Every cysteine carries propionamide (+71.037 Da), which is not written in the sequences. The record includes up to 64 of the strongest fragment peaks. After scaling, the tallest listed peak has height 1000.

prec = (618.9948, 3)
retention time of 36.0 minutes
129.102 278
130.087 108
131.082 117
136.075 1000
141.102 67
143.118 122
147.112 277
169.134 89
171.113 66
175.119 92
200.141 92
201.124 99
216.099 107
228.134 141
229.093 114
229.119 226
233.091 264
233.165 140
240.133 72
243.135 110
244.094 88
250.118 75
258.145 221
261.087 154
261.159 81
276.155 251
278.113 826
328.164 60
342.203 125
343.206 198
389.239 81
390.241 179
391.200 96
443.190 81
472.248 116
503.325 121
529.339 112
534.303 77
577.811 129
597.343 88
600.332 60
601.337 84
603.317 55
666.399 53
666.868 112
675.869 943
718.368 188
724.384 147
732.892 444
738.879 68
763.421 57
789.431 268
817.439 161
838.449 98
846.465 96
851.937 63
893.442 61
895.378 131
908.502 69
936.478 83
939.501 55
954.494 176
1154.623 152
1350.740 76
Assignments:
147.112 → y1
276.155 → y2
718.368 → y6
817.439 → y7
954.494 → y8
534.303 → y9^2+
1154.623 → y10
577.811 → y10^2+
1350.740 → y12
675.869 → y12^2+
732.892 → y13^2+
789.431 → y14^2+
846.465 → y15^2+
278.113 → b2
391.200 → b3
129.102 → y1-H2O
130.087 → y1-NH3
258.145 → y2-H2O
936.478 → y8-H2O
666.868 → y12-H2O^2+
724.384 → y13-NH3^2+
261.087 → b2-NH3
250.118 → a2
200.141 → internal-NI-CO
201.124 → internal-SL
228.134 → internal-NI
136.075 → immonium Y
Proposed sequence: YNINPVSLHVGKQEEK
Assignment confidence: almost certain
Competing matches: none
Modifications: none
Molecular formula: C82H131N23O26
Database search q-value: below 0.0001
Precursor neutral mass: 1853.963 Da
Residues the ladder does not order: P5-V6, G11-E14

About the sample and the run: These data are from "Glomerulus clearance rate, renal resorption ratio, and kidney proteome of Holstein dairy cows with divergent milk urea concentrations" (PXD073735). The analysed material came from Bos taurus. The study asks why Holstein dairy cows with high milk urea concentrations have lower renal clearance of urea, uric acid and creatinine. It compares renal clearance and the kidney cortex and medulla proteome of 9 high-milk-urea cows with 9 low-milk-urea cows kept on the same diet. Sample details: strain: German Holstein; material: kidney cortex and medulla; medium: total mixed ration, 15% crude protein. Proteins were proteolysed with trypsin. Acquisition instrument: Q Exactive HF.